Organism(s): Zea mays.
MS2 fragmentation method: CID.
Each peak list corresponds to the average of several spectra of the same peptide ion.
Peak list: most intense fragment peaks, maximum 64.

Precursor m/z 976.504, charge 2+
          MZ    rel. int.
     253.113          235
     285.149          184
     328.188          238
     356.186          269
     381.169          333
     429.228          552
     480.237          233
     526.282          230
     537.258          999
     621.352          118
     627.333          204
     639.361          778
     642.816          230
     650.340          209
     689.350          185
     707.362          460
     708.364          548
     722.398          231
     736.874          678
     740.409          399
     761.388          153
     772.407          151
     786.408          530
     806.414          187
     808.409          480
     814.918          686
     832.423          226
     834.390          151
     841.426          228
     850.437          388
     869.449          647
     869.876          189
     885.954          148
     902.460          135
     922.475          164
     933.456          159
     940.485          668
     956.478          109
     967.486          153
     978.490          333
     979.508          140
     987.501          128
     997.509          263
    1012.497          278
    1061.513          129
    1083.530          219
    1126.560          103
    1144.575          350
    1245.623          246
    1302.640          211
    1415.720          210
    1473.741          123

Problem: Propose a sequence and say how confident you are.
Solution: VLDTPITEAGFTGIGVGAAY
Posterior probability: 99%

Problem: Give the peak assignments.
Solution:
253.113: y2
381.169: y4
480.237: y5
537.258: y6
650.340: y7
707.362: y8
808.409: y9
1012.497: y11
1083.530: y12
429.228: b4
526.282: b5
639.361: b6
740.409: b7
869.449: b8
940.485: b9
997.509: b10
1144.575: b11
1245.623: b12
1302.640: b13
1415.720: b14
621.352: b6-H2O
722.398: b7-H2O
922.475: b9-H2O
1126.560: b11-H2O
967.486: p-H2O++
285.149: int. GVGA

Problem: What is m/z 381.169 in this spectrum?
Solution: m/z 381.169 represents y4, namely the last 4 residues (GAAY), charge 1+.